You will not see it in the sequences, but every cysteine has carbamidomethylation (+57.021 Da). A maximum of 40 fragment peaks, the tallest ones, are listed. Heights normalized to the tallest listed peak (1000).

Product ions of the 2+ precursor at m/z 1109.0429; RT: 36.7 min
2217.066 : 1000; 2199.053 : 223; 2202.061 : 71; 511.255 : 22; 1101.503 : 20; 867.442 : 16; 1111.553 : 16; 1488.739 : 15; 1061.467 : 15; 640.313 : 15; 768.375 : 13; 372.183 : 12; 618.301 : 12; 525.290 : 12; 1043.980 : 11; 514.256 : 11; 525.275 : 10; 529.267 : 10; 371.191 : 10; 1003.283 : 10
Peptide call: QSALEEAGFQAAFVQDNHVR
Certainty: very likely, 90%
PTMs: none | Elemental formula: C96H145N29O32 | Error: +4.6 ppm | Share of listed intensity explained: 72% | Backbone bonds with an ion: 6 of 19 | Species: Caulobacter vibrioides | Observed mass: 2216.071 Da | Residues whose order the peaks leave open: Q1-E5, E6-A7, G8-F13, N17-R20
Annotated peaks: 2217.066 [precursor] | 511.255 [b5-H2O] | 867.442 [y7] | 1488.739 [y13] | 640.313 [y5] | 768.375 [y6] | 525.290 [y4] | 529.267 [b5]

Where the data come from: The biological material was derived from Caulobacter vibrioides NA1000. Proteins were digested with trypsin. Instrument of acquisition: timsTOF Pro.